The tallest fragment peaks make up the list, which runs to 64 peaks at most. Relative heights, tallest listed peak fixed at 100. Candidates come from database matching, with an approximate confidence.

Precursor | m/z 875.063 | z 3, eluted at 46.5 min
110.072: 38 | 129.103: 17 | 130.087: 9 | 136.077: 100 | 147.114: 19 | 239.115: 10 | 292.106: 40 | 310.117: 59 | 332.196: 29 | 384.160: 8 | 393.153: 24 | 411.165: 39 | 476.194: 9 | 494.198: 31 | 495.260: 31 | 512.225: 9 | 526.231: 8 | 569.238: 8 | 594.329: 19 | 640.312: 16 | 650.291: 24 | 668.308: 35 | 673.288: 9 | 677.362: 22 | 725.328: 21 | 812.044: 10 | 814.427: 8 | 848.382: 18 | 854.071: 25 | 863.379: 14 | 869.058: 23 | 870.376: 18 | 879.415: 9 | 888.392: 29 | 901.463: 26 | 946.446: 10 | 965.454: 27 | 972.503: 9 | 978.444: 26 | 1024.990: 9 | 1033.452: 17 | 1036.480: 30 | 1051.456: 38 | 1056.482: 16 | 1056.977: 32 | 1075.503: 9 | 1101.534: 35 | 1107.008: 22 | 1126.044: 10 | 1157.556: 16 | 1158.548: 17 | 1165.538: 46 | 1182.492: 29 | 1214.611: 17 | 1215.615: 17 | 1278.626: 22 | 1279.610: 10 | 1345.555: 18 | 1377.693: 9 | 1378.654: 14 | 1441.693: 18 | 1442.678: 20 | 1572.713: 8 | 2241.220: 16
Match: GDHTTGVGYYMYIEASHM(ox)VYGQK
Assignment confidence: 99%
Modified residues: oxidation on M18; Chemical formula: C116H167N29O37S2; Theoretical neutral mass: 2622.1519 Da; Explained intensity: 83%; Bond coverage: 17 of 22
Ions assigned: 110.07 = H immonium, 129.10 = y1-H2O, 130.09 = y1-NH3, 136.08 = Y immonium, 147.11 = y1, 239.12 = int HT, 292.11 = b3-H2O, 310.12 = b3, 332.20 = y3, 384.16 = int GYY, 393.15 = b4-H2O, 411.17 = b4, 494.20 = b5-H2O, 495.26 = y4, 526.23 = b10++, 569.24 = b6, 594.33 = y5, 640.31 = a7, 650.29 = b7-H2O, 668.31 = b7, 673.29 = b12++, 677.36 = y6-CH4SO, 725.33 = b8, 814.43 = y7-CH4SO, 869.06 = precursor-H2O+++, 870.38 = b9-H2O, 888.39 = b9, 901.46 = y8-CH4SO, 946.45 = y16-CH4SO++, 965.45 = y8, 972.50 = y9-CH4SO, 978.44 = y16++, 1033.45 = b10-H2O, 1036.48 = y9, 1051.46 = b10, 1056.48 = y18++, 1056.98 = y18++ M+1, 1101.53 = y10-CH4SO, 1107.01 = y19++, 1157.56 = y20++, 1165.54 = y10, 1182.49 = b11, 1278.63 = y11, 1345.56 = b12, 1377.69 = y12-CH4SO, 1441.69 = y12, 1572.71 = y13

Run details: Organism: Homo sapiens. Digestion of the proteins employed trypsin. Fragmentation = HCD.